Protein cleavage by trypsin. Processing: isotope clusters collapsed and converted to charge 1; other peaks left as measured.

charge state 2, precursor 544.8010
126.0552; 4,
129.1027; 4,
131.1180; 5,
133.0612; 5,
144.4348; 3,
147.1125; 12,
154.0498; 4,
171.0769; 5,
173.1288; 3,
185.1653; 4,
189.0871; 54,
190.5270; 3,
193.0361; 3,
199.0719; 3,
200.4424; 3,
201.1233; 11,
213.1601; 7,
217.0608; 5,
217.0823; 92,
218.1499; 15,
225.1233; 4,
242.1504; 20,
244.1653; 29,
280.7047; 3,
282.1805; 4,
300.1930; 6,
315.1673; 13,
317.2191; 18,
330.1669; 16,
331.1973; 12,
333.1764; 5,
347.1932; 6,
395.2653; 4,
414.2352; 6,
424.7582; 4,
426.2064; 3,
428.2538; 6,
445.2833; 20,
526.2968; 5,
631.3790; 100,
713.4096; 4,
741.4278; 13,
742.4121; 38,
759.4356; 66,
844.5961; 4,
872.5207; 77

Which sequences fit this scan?
SELQSVQVAK
Conf.: confident

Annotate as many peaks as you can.
631.38 -> y6, 217.08 -> b2, 872.52 -> y8, 759.44 -> y7, 189.09 -> a2, 742.41 -> y7-NH3, 242.15 -> int LQ, 317.22 -> y3, 330.17 -> b3, 218.15 -> y2, 315.17 -> int QSV, 741.43 -> y7-H2O, 147.11 -> y1, 201.12 -> y2-NH3, 428.25 -> y4-NH3, 300.19 -> y3-NH3, 414.24 -> int SVQV, 129.10 -> y1-H2O, 199.07 -> b2-H2O